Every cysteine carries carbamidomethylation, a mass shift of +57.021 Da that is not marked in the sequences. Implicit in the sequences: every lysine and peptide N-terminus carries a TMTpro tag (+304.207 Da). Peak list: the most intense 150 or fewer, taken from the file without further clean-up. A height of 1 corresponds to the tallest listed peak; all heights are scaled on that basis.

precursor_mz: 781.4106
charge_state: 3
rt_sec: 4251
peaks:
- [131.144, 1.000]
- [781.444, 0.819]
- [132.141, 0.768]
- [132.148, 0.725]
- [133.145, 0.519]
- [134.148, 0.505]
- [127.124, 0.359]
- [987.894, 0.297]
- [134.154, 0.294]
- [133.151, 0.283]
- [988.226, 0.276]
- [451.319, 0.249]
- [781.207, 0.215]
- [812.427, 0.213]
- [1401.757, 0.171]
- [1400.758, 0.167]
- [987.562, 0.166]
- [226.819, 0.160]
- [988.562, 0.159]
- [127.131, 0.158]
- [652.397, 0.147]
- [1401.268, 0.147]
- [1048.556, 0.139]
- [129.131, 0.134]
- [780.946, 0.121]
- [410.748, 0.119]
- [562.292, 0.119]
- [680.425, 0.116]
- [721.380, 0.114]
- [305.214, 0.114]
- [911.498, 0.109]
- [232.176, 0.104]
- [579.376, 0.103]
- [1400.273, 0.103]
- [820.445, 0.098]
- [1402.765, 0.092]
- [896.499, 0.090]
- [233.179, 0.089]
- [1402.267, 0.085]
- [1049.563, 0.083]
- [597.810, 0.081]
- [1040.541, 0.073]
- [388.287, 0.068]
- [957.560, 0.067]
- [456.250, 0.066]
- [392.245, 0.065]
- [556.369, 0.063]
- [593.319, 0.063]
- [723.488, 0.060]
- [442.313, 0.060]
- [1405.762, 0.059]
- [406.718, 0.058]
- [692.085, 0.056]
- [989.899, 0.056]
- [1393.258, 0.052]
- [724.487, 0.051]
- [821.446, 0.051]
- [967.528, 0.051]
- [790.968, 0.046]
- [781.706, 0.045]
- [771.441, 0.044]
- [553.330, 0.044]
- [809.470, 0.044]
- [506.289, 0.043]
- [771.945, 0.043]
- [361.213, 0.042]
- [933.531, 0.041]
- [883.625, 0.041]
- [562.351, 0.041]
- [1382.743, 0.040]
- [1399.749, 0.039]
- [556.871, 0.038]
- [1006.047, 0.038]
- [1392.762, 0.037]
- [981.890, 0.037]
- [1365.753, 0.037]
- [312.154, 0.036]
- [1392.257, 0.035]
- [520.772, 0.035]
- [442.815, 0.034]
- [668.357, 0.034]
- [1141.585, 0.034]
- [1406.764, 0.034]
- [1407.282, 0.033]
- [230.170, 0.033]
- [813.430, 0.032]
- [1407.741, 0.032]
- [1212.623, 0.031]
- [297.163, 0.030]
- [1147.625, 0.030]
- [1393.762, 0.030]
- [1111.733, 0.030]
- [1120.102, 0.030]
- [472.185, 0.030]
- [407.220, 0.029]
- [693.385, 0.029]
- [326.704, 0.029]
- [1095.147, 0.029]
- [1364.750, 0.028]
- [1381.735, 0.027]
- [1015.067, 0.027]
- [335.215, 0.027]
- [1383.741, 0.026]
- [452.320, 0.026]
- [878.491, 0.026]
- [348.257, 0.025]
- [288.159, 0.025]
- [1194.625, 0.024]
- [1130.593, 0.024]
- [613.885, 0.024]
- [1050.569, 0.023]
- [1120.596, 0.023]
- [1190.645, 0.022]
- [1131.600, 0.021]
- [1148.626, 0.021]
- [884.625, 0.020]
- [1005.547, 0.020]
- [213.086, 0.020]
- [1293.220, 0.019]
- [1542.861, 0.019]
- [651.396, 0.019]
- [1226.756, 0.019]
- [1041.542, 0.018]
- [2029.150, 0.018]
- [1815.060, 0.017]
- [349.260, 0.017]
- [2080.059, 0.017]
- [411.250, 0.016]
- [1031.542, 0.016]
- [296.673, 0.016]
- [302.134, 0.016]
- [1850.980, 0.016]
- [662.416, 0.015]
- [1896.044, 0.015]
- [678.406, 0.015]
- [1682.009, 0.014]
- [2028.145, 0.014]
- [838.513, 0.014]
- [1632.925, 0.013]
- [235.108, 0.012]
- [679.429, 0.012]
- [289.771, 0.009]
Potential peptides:
  TFVCVETAYASETQK, 99%
Formula: C91[13C]14H166N20[15N]4O33S | Precursor mass error: -0.9 ppm | Share of listed intensity explained: 49% | Neutral mass: 2341.210 Da | Order not shown by the fragments: T1-F2
Peaks accounted for: 127.124 reporter, 127.131 reporter, 129.131 reporter, 131.144 reporter, 132.141 reporter, 132.148 reporter, 133.145 reporter, 133.151 reporter, 134.148 reporter, 134.154 reporter, 302.134 internal-ETA, 305.214 whole tag, 451.319 y_1, 452.320 y_1 13C, 553.330 b_2, 562.351 y_2-NH3, 579.376 y_2, 652.397 b_3, 662.416 y_3-H2O, 680.425 y_3, 809.470 y_4, 812.427 b_4, 813.430 b_4 13C, 878.491 y_5-H2O, 896.499 y_5, 911.498 b_5, 967.528 y_6, 1040.541 b_6, 1041.542 b_6 13C, 1130.593 y_7, 1131.600 y_7 13C, 1141.585 b_7, 1212.623 b_8

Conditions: The proteins were cleaved with trypsin. Data were collected on Orbitrap Fusion Lumos.